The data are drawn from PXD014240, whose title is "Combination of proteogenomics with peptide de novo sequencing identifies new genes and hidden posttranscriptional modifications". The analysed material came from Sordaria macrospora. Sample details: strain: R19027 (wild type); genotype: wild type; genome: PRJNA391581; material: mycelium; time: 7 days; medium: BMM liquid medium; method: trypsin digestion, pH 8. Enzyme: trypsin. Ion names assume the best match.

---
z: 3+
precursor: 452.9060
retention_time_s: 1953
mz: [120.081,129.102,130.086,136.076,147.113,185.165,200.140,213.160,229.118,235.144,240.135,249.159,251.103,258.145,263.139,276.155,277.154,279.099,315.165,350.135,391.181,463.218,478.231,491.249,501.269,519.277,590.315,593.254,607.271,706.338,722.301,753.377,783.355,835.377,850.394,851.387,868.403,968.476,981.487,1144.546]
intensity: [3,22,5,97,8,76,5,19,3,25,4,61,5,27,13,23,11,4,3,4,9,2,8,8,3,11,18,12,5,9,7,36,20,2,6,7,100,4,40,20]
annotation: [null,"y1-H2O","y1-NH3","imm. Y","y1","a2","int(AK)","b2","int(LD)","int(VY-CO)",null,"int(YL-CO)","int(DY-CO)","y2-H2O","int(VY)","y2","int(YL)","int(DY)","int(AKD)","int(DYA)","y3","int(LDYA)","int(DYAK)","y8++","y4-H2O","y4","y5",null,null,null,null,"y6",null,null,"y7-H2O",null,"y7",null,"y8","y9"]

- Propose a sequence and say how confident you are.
  IVYLDYAKDEK
Posterior probability: 99%
Alternatives: none close

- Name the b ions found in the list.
  b2.

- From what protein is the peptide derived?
  Amidase domain-containing protein (SMACR_06652, A0A8S8ZT50), residues 274 to 284.

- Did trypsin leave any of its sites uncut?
  The peptide has 1, after K8.